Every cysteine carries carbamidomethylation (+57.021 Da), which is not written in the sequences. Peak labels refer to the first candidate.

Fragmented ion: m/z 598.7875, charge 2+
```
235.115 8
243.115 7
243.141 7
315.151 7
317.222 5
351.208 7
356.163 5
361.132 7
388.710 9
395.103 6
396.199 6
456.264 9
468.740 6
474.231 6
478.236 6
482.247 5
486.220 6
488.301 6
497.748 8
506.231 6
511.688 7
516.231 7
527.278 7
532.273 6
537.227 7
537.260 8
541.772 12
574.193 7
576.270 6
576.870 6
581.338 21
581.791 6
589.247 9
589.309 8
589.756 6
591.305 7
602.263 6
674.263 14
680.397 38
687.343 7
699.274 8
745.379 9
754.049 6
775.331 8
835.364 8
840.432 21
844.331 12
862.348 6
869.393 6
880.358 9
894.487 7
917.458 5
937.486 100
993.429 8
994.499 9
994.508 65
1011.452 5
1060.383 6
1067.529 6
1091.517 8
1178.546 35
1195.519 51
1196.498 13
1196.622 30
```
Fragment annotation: 317.22 (y3 +IGK); 581.34 (y5 +TY); 680.40 (y6 +V); 840.43 (y7 +C); 937.49 (y8 +P); 994.50 (y9 +G); 497.75 (y9^2); 880.36 (b8); 993.43 (b9 +I); 532.27 (y10-H2O^2); 699.27 (b7-H2O); 862.35 (b8-H2O)
Proposed sequence: DSGPCVTYIGK
Match probability: 99%
Calculated monoisotopic mass: 1195.5543 Da | Share of listed intensity explained: 31% | Protein match: 6-phosphogluconate dehydrogenase, decarboxylating 2 (PGD2, Q9FWA3) | Taxon: Arabidopsis thaliana

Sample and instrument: The sample is from Arabidopsis thaliana. Recorded for this sample: material: flower buds; genotype: pPCNA1-PCNA1-TagRFP expressing; treatment: pull-down with RFP-Trap; extract: formaldehyde cross-linked RFP-Trap immunoprecipitate. Enzymatic digestion was performed using trypsin. The instrument in this experiment was timsTOF Pro 2.